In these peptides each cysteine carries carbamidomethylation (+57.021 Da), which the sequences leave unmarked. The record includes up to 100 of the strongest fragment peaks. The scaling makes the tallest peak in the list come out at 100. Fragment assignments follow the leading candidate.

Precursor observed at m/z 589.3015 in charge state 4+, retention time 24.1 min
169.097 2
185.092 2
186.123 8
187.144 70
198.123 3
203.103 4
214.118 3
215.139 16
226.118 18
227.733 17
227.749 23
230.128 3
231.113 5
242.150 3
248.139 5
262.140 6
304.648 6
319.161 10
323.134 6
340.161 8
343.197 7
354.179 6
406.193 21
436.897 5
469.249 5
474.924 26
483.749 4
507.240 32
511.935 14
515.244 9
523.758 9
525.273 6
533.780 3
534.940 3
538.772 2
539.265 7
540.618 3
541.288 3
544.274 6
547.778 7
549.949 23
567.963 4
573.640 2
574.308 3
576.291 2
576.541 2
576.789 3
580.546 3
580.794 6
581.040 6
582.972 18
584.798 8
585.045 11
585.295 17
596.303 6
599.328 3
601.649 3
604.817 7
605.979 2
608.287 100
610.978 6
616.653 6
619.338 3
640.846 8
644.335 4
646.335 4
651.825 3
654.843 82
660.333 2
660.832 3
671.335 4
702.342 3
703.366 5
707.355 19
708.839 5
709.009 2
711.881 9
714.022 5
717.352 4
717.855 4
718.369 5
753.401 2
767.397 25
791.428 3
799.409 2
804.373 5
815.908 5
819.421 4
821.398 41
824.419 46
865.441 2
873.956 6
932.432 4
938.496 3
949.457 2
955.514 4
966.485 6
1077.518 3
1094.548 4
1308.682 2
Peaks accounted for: 262.140: y2 +DK, 319.161: y3 +G, 406.193: y4 +S, 507.240: y5 +T, 608.287: y6 +T, 304.648: y6^2, 707.355: y7 +V, 354.179: y7^2, 821.398: y8 +N, 949.457: y9 +Q, 523.758: y10^2 +P, 671.335: y19^3, 714.022: y20^3 +Q, 215.139: b2 +TL, 343.197: b3 +Q, 799.409: b7, 955.514: b8 +R, 1308.682: b12, 654.843: b12^2, 436.897: b12^3, 703.366: b13^2 +P, 469.249: b13^3, 767.397: b14^2 +Q, 511.935: b14^3, 824.419: b15^2 +N, 549.949: b15^3, 873.956: b16^2 +V, 582.972: b16^3, 616.653: b17^3 +T, 804.373: y8-17, 932.432: y9-17, 515.244: y10-17^2, 644.335: b6-18, 646.335: b12-17^2, 815.908: b15-17^2, 865.441: b16-17^2, 966.485: b18-17^2, 187.144: a2, 584.798: precursor-18^4, 585.045: precursor-17^4, 169.097: internal PA, 185.092: internal TT-18, 186.123: internal NV-28, 198.123: internal QP-28, 203.103: internal TT, 214.118: internal NV, 226.118: internal QP, 242.150: internal LQ, 340.161: internal PQN, 585.295: precursor-17^4 M+1
ID: TLQFTAHRPAGQPQNVTTSGDK, firm
Molecular formula: C100H160N32O34
Matched intensity: 74%
Bonds covered: 13 of 21
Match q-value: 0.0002
Order taken from the database: T1-L2, F4-H7, P9-Q12, D21-K22

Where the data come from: Proteolytic enzyme: trypsin. Precursor fragmentation: HCD.